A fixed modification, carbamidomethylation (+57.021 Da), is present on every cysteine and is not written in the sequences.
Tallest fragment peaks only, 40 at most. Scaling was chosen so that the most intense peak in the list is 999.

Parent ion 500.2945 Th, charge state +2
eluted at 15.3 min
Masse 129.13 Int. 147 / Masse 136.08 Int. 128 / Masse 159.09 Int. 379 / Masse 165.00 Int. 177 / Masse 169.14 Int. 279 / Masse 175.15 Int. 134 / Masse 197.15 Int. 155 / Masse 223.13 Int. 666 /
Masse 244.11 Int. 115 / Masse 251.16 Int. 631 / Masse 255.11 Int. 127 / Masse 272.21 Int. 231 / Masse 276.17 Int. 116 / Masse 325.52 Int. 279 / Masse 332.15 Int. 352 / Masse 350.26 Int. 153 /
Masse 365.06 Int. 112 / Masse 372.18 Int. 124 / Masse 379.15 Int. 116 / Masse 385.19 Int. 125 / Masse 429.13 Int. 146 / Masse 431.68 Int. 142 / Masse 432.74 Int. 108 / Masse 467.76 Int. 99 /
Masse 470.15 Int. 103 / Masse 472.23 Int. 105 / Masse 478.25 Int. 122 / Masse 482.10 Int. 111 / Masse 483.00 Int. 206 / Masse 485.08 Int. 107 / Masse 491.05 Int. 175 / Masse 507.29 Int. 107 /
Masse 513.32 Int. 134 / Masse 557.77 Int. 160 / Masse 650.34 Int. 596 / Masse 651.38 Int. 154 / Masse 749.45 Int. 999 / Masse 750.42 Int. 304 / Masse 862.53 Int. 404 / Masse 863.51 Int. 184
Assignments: y1 175.15, y2 272.21, y3 385.19, y4 513.32, y5 650.34, y6 749.45, y7 862.53, y7^2 431.68, b2 251.16, b3 350.26, b4^2 244.11, y2-NH3 255.11, b3-H2O 332.15, a2 223.13, y5 13C 651.38, y6 13C 750.42, y7 13C 863.51
Top hit: HLVHQIPR [firm, 99%]
Molecular formula: C45H74N16O10; Calculated mass: 998.5774 Da; Mass error: -2.9 ppm; Bonds covered: 7 of 7; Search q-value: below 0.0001; Taxon: Homo sapiens; Order not fixed by the main ion series: none

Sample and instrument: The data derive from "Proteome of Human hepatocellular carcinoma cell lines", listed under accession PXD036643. The sample material stems from Homo sapiens. Experimental condition: run type: fraction series; strain: HCCLM3; material: cultured cells; health: hepatocellular carcinoma; medium: DMEM with 10% fetal bovine serum; extract: whole-cell lysate tryptic peptides, high-pH reversed-phase fractionated; fraction: 4. For digestion, trypsin was used. The mass spectrometer used was Q Exactive HF, with HCD as the fragmentation method. Low-resolution MS/MS; allow 0.5 m/z on fragment masses.